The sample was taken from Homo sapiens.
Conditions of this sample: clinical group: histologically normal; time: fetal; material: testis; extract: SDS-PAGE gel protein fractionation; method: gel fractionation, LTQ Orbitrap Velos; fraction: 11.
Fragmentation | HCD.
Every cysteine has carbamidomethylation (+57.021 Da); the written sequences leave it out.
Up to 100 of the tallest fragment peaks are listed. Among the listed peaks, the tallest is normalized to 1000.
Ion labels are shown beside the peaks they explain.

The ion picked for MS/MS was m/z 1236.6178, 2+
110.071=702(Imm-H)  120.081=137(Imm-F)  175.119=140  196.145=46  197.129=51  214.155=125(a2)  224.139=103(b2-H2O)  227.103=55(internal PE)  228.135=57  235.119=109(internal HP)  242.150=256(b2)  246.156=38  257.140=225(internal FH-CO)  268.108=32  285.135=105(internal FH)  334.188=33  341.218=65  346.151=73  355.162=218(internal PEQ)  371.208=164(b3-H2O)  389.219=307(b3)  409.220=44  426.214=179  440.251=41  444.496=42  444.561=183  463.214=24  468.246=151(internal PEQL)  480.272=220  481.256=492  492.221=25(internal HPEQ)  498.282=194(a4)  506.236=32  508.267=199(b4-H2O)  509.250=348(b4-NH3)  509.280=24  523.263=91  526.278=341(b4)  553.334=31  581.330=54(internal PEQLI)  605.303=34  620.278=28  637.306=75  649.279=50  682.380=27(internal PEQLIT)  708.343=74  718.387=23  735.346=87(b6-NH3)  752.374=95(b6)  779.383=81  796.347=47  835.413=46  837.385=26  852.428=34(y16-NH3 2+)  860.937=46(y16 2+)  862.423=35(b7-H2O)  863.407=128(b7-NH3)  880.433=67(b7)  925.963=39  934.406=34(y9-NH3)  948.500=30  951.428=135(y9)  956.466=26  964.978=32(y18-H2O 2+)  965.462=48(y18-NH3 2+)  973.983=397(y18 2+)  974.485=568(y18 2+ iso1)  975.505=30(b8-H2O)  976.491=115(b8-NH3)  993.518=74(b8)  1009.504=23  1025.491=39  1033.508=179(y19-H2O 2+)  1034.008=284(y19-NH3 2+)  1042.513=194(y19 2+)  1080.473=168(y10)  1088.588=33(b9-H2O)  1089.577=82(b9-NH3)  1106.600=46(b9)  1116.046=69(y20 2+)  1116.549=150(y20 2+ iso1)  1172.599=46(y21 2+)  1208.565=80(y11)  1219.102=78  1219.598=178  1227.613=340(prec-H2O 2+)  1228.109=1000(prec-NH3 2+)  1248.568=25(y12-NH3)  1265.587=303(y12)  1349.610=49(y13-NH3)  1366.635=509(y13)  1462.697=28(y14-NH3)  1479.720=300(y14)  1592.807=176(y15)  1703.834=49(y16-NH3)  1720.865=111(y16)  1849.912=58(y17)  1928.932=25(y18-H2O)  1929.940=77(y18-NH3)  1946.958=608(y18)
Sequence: QLFHPEQLITGKEDAANNYARG
Confidence: secure
Close rivals: -
PTMs: none
Formula: C108H166N32O35
Theoretical neutral mass: 2471.2193 Da
Share of listed intensity explained: 79%